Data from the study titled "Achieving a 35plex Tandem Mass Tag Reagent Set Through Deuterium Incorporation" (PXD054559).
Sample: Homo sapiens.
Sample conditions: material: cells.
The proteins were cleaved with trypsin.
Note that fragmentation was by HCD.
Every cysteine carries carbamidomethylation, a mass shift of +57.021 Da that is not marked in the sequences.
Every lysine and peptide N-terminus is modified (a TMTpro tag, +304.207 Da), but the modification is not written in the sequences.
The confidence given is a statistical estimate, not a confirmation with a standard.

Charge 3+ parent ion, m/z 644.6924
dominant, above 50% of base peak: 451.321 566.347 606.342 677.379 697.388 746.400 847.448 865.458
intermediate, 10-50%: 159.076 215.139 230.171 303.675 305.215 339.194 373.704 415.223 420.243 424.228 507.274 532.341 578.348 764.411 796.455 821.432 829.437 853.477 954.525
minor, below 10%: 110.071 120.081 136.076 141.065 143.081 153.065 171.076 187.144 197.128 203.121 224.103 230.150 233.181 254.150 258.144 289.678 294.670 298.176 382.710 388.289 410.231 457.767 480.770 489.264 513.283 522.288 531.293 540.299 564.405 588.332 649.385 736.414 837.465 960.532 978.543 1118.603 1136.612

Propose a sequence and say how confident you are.
* DSVASTITGVMDK [99%]

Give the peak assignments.
y1 +K (451.321); y2 +D (566.347); y3 +M (697.388); y4 +V (796.455); y5 +G (853.477); y6 +T (954.525); b1 +D (420.243); b2 +S (507.274); b3 +V (606.342); b4 +A (677.379); b5 +S (764.411); b6 +T (865.458); b7 +I (978.543); b9 +TG (1136.612); b2-H2O (489.264); b3-H2O (588.332); b5-H2O (746.400); b6-H2O (847.448); b7-H2O (960.532); b9-H2O (1118.603); a3 (578.348); a4 (649.385); a5 (736.414); a6 (837.465); internal AS-H2O (141.065); internal AS (159.076); internal TI-CO (187.144); internal TI-H2O (197.128); internal TI (215.139); internal SVA (258.144); intact tag (305.215)

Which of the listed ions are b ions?
b1, b2, b3, b4, b5, b6, b7 and b9.